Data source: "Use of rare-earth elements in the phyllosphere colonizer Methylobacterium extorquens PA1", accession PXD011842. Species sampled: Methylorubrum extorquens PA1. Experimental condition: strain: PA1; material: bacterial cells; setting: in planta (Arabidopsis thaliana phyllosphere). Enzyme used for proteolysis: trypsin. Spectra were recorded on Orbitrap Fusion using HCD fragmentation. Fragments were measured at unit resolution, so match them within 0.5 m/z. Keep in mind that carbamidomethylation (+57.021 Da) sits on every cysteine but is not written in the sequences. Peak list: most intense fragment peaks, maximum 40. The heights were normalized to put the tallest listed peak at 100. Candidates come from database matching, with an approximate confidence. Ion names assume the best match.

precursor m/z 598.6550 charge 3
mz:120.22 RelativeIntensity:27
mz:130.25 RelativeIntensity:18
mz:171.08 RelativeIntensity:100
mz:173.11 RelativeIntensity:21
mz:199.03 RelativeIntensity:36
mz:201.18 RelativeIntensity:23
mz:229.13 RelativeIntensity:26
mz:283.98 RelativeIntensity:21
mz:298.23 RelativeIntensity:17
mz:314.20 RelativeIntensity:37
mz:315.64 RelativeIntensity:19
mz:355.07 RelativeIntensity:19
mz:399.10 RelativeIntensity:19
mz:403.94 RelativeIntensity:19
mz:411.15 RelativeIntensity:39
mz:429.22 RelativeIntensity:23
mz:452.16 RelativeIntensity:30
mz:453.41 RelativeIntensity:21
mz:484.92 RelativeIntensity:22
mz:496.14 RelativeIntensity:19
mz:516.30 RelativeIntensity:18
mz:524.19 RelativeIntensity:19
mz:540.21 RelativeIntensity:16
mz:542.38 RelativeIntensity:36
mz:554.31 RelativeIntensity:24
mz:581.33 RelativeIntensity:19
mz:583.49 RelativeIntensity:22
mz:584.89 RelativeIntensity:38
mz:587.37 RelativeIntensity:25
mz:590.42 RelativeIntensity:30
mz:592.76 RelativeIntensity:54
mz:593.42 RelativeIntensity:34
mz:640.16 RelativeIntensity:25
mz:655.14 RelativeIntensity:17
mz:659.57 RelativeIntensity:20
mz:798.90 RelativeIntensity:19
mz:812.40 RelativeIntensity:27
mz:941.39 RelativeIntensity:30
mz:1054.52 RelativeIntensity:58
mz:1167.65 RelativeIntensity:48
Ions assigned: {"y4": 452.16, "y5 +M": 583.49, "y7 +DN": 812.40, "y8 +E": 941.39, "y9 +I": 1054.52, "y10 +L": 1167.65, "y14 2+": 798.90, "b2 +VV": 199.03, "b3 +D": 314.20, "a2": 171.08, "p-H2O 3+": 592.76}
ID: VVDLSLLIEDNMPAHK, probability 0.99
Mods: none
Cleavages seen: 8 of 15
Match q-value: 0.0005
Observed mass: 1792.943 Da